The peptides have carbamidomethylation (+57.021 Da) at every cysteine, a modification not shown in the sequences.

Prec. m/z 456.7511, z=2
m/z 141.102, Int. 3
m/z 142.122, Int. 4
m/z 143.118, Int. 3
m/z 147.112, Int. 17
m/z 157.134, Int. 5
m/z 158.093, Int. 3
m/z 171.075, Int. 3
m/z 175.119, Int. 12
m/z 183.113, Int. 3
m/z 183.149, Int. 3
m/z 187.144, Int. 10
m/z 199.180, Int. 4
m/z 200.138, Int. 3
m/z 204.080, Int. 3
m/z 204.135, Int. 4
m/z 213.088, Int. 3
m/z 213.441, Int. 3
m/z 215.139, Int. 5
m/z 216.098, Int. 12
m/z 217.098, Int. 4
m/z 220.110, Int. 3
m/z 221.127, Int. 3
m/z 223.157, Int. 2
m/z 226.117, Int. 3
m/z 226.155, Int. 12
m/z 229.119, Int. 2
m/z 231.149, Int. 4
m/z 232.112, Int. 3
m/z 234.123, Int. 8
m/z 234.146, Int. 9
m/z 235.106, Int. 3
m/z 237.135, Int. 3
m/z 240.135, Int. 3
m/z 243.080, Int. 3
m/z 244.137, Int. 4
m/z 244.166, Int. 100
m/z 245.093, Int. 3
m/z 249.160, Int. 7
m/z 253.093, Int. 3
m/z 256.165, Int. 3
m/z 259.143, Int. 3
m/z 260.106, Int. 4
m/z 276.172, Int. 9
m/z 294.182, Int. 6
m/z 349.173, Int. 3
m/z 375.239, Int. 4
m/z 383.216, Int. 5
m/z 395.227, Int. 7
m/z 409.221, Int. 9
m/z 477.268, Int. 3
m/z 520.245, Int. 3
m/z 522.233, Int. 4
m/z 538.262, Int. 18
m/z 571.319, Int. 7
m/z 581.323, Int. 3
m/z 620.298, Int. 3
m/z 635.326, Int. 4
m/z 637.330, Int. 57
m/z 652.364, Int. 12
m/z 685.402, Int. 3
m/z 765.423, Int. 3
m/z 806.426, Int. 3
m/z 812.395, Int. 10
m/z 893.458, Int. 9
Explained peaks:
637.330 y5
538.262 y4
175.119 y1
276.172 b2
409.221 y3
383.216 y6++
375.239 b3
765.423 y6
259.143 b2-NH3
158.093 y1-NH3
520.245 y4-H2O
620.298 y5-NH3
Proposed peptide: FKVESFR
Assignment confidence: 98%
Not ruled out: none in contention
PTMs: none
Calculated monoisotopic mass: 911.4865 Da
Precursor mass error: +1.3 ppm
Matched intensity: 27%
Bond coverage: 5 of 6
Protein match: Phosphatidylethanolamine-binding protein 1 (Pebp1, P31044)
Location: 149-155
Organism: Rattus norvegicus
Measured neutral mass: 911.488 Da

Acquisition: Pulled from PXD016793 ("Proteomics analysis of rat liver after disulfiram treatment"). The biological material was derived from Rattus norvegicus. The sample: strain: Sprague-Dawley; material: liver; treatment: none (standard diet alone); dose: 0 mg/kg body weight; medium: standard diet; time: 12 weeks. Proteins were cut into peptides with trypsin. Tandem mass spectra were obtained on Q Exactive by means of HCD fragmentation.